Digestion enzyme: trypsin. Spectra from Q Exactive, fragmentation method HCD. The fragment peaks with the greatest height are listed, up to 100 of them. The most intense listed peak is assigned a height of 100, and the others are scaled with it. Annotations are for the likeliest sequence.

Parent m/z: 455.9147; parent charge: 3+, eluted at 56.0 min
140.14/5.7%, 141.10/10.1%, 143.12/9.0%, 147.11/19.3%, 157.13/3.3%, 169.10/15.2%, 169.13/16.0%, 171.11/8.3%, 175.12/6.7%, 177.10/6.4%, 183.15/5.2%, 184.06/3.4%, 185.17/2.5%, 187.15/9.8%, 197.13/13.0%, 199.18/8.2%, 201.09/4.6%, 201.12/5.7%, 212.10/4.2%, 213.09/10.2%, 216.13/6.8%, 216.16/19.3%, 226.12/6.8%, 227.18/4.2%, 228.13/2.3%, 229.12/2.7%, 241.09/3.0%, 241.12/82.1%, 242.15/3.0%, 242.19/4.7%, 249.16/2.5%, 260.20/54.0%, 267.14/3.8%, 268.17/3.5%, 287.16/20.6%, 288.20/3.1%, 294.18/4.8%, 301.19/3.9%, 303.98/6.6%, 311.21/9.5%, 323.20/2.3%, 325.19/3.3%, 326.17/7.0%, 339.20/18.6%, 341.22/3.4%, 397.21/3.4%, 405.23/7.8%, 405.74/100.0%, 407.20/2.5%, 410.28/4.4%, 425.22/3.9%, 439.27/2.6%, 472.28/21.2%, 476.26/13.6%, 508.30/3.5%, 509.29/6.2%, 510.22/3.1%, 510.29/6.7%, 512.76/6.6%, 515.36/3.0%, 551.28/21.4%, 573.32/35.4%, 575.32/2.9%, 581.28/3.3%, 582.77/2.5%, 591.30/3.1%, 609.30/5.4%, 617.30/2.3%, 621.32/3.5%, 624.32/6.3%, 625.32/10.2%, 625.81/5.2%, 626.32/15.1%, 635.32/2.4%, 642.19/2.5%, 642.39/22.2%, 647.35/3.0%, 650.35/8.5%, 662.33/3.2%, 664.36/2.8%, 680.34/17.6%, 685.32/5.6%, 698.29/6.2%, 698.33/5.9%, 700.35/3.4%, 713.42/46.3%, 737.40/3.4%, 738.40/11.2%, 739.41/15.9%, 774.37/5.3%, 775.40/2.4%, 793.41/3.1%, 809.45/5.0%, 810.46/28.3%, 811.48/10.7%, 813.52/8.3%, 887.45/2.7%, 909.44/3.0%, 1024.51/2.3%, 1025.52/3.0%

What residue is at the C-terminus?
R = arginine.

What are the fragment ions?
| m/z | ion |
|---|---|
| 175.12 | y1 |
| 201.12 | a2 |
| 212.10 | b4^2+ |
| 229.12 | b2 |
| 287.16 | y5^2+ |
| 397.21 | b8^2+ |
| 405.23 | y3 |
| 472.28 | y9^2+ |
| 476.26 | y4 |
| 573.32 | y5 |
| 591.30 | b6-18 |
| 609.30 | b6 |
| 625.32 | y12-17^2+ |
| 662.33 | b7-18 |
| 680.34 | b7 |

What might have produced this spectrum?
1. VEHGSVALPAVMR	secure
Likely interfering peptide: VPAGLPDLK, charge 2, m/z 455.27; its peaks: y1 147.11, b2 197.13, y2 260.20, b3 268.17, b4 325.19, y6 642.39, b7 650.35, y7 713.42